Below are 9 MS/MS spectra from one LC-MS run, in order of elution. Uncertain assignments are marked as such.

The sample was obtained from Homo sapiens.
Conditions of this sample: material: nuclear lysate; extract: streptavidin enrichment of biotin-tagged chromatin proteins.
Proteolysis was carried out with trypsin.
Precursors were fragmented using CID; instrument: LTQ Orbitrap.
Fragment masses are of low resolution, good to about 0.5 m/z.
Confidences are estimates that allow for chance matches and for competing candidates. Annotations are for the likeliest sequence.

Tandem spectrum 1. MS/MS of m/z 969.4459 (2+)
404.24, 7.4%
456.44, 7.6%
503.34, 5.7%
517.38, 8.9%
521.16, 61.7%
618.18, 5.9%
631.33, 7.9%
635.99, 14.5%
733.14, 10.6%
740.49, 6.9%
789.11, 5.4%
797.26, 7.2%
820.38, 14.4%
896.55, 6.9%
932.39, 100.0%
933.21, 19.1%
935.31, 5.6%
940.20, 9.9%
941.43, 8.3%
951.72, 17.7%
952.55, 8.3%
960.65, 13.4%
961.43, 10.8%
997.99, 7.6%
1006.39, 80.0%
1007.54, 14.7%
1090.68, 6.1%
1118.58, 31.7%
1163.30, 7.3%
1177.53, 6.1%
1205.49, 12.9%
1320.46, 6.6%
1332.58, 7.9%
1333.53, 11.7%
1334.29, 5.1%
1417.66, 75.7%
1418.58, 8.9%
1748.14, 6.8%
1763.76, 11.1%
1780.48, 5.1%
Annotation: y5 521.16 | y6 635.99 | y7 733.14 | y8 820.38 | y10 1006.39 | b2 404.24 | b3 517.38 | b4 631.33 | b7 932.39 | b9 1118.58 | b10 1205.49 | b12 1417.66 | b16 1763.76 | y5-H2O 503.34 | y6-H2O 618.18 | a9 1090.68 | a10 1177.53 | precursor-H2O++ 960.65 | b7 isotope 933.21 | y10 isotope 1007.54 | b12 isotope 1418.58
Proposed sequence: (tmt)-SSINSVDGESPN(deam)GSSDR (prob. 0.99)

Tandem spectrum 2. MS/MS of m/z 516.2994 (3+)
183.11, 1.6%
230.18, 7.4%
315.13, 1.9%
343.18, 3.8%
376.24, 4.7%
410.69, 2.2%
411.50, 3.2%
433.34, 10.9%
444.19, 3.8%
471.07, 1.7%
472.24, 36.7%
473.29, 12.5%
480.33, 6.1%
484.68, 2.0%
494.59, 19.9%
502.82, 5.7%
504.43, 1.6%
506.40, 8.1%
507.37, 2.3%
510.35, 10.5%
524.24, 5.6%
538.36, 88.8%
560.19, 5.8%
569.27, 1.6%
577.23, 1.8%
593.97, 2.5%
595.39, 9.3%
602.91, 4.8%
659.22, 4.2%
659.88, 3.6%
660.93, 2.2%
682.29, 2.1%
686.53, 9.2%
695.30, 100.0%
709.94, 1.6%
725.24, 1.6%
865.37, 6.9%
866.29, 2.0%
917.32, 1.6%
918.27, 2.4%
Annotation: y1 376.24 | y2 473.29 | y3 560.19 | y6 865.37 | y6++ 433.34 | y8++ 538.36 | y9++ 602.91 | b1 343.18 | b2 472.24 | b3 569.27 | b4 682.29 | b7++ 494.59 | a2 444.19 | precursor-H2O+++ 510.35 | y6 isotope 866.29
Proposed sequence: (tmt)-IEPIPGESPK(tmt) with a sodium ion in place of a proton (+21.982 Da); the site is not settled (prob. 0.90)

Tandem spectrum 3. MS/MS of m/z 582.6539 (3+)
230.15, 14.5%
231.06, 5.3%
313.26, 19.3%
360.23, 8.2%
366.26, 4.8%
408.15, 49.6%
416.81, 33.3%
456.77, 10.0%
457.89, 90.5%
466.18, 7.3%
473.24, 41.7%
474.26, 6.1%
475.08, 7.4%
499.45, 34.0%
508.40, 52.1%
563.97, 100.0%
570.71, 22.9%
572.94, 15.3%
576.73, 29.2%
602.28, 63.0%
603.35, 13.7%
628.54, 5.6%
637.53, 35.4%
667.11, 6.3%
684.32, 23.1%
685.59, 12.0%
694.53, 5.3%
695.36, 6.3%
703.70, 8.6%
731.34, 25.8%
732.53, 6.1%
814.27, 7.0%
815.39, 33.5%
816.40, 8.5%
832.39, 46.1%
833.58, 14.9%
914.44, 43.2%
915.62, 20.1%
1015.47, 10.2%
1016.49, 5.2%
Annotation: y2 473.24 | y3 602.28 | y4 731.34 | y4++ 366.26 | y5 832.39 | y5++ 416.81 | y6++ 466.18 | b5 684.32 | b6 815.39 | b6++ 408.15 | b7 914.44 | b7++ 457.89 | b8 1015.47 | b8++ 508.40 | b9++ 572.94 | b10++ 637.53 | b11++ 685.59 | y5-H2O 814.27 | b8-H2O++ 499.45 | b9-H2O++ 563.97 | precursor-H2O+++ 576.73 | y2 isotope 474.26 | y3 isotope 603.35 | y4 isotope 732.53 | b6 isotope 816.40 | y5 isotope 833.58 | b7 isotope 915.62 | b8 isotope 1016.49
Proposed sequence: (tmt)-GVAINMVTEED(-h2o)K(tmt) (prob. 0.90)

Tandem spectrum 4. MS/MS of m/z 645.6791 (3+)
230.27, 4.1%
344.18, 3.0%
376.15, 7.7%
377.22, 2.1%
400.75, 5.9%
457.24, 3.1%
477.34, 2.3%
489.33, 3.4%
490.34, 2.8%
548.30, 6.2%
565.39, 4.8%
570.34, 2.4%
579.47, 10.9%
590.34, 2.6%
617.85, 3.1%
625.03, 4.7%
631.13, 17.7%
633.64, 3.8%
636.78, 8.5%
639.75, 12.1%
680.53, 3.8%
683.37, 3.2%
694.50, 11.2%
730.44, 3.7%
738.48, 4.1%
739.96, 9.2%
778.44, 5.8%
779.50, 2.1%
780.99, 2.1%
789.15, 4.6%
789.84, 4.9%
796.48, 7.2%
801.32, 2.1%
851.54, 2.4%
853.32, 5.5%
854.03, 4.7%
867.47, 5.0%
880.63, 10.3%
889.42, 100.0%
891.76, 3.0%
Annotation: y1 376.15 | y2 477.34 | y3 548.30 | y5 778.44 | y9++ 617.85 | y11++ 739.96 | y12++ 796.48 | b1 344.18 | b2 457.24 | b3 570.34 | b8++ 579.47 | b10++ 694.50 | precursor-H2O+++ 639.75 | y1 isotope 377.22 | y5 isotope 779.50
Proposed sequence: (tmt)-NILMFTGETEATK(tmt), carrying a sodium ion in place of a proton (+21.982 Da) at an undetermined site (prob. 0.90)

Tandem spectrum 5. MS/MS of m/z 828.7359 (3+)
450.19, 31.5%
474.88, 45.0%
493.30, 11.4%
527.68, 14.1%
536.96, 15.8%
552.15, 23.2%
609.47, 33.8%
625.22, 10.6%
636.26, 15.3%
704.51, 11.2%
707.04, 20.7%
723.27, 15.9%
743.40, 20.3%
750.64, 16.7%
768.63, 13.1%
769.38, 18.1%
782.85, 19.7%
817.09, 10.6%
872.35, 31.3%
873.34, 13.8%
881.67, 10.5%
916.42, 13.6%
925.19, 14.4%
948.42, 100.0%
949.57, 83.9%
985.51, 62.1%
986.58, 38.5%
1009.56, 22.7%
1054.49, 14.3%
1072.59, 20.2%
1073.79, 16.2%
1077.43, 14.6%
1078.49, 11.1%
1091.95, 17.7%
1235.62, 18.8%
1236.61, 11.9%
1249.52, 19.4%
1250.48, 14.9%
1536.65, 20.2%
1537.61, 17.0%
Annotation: y3 450.19 | y4 636.26 | y5 723.27 | y7 948.42 | y7++ 474.88 | y8 1077.43 | y10 1249.52 | y10++ 625.22 | y11++ 707.04 | y12++ 750.64 | b6 743.40 | b8 985.51 | b8++ 493.30 | b9 1072.59 | b9++ 536.96 | b10 1235.62 | b12++ 704.51 | b13 1536.65 | b13++ 768.63 | b15++ 881.67 | b16++ 925.19 | b18++ 1091.95 | b9-H2O 1054.49 | b10-H2O++ 609.47 | b7 or b15-H2O++ 872.35 | b16-H2O++ or b16-NH3++ 916.42 | b8 isotope 986.58 | b9 isotope 1073.79 | y8 isotope 1078.49 | b10 isotope 1236.61 | y10 isotope 1250.48 | b13 isotope 1537.61
Proposed sequence: (tmt)-NGASALEISYN(deam)GEPQSWFQR (prob. 0.85)

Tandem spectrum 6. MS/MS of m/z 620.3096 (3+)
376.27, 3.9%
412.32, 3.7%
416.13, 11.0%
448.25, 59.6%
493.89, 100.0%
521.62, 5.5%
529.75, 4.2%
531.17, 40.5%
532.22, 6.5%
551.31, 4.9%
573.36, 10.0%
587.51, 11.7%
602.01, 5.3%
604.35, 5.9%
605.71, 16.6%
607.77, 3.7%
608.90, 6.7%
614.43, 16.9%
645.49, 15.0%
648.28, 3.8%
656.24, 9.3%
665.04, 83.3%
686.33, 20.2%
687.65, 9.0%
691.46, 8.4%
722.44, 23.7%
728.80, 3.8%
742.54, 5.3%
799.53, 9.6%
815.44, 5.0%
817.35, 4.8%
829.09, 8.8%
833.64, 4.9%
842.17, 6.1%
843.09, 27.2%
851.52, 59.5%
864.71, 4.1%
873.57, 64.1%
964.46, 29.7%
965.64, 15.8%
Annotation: y6 686.33 | y7 817.35 | y8 964.46 | y9++ 551.31 | y10++ 607.77 | y11++ 665.04 | y12++ 722.44 | b2 416.13 | b3 531.17 | b6++ 448.25 | b7++ 521.62 | b8++ 587.51 | b12++ 799.53 | b13++ 843.09 | y11-NH3++ or y11-H2O++ 656.24 | precursor-H2O+++ 614.43 | b3 isotope 532.22 | y8 isotope 965.64
Proposed sequence: (tmt)-GEDNIDFMPTILSR with a sodium ion in place of a proton (+21.982 Da); the site is not settled (prob. 0.90)

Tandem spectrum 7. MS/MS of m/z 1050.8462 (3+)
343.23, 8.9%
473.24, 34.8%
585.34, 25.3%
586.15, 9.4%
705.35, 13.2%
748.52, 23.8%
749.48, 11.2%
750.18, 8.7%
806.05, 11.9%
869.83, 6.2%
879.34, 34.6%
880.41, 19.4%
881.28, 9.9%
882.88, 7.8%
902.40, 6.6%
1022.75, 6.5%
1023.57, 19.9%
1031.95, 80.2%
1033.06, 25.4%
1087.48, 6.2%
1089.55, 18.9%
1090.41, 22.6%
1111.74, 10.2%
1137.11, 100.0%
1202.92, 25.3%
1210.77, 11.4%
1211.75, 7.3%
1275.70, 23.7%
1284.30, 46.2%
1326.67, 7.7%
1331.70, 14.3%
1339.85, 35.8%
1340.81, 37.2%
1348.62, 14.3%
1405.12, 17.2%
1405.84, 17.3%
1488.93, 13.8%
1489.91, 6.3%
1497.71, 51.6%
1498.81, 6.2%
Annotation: y2 473.24 | y6 902.40 | y8 1087.48 | y11++ 705.35 | y14++ 869.83 | y17++ 1031.95 | y23++ 1405.12 | b1 343.23 | b3 585.34 | b4 748.52 | b5 879.34 | b7 1089.55 | b20++ 1210.77 | b22++ 1339.85 | b16-H2O++ 1023.57 | b3 isotope 586.15 | b4 isotope 749.48 | b5 isotope 880.41
Proposed sequence: (tmt)-LLEYMPLPPEEAENGENAGNEEPK(tmt) plus a sodium ion in place of a proton (+21.982 Da), site not determined (prob. 0.40)

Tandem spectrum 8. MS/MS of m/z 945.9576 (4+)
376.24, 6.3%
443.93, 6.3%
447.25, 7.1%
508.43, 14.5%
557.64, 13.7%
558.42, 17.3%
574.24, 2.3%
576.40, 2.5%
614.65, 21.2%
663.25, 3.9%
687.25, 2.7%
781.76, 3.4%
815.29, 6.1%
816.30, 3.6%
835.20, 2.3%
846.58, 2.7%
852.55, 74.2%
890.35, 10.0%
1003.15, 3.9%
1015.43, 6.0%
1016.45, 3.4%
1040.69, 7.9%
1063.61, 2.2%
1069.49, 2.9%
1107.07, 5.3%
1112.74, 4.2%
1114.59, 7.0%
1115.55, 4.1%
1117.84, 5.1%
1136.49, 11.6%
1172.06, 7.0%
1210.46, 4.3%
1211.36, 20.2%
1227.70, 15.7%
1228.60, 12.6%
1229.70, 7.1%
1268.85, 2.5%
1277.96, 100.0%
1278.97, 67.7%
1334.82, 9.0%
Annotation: y1 376.24 | y2 447.25 | y3 576.40 | y4 663.25 | y20++ 1277.96 | b3 574.24 | b4 687.25 | b5 815.29 | b7 1015.43 | b7++ 508.43 | b8 1114.59 | b9 1227.70 | b9++ 614.65 | b16++ 1003.15 | b5 isotope 816.30 | b8 isotope 1115.55 | b9 isotope 1228.60
Proposed sequence: (tmt)-QESLQAEVIPDPMEGEQTWPTEEELSEAK(tmt) + a sodium ion in place of a proton (+21.982 Da) (site open) (prob. 0.40)

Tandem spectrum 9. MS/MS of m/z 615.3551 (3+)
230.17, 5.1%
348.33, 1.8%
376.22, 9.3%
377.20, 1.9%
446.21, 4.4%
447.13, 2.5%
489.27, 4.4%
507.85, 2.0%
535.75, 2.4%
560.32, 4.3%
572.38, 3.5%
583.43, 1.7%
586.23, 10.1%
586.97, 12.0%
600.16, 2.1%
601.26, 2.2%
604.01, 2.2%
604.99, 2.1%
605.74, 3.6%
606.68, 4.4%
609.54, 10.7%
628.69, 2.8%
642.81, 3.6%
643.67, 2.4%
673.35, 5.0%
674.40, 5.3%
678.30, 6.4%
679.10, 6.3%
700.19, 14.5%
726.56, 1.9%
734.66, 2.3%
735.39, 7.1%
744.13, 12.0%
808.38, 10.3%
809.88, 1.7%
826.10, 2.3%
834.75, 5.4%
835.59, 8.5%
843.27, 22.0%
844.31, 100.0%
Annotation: y1 376.22 | y2 489.27 | y3 560.32 | y4 673.35 | y7++ 535.75 | y10++ 700.19 | b2 446.21 | b8++ 586.23 | b9++ 642.81 | b10++ 678.30 | precursor-H2O+++ 609.54 | y1 isotope 377.20
Proposed sequence: (tmt)-SEISQVFEIALK(tmt), carrying a sodium ion in place of a proton (+21.982 Da) at an undetermined site (prob. 0.40)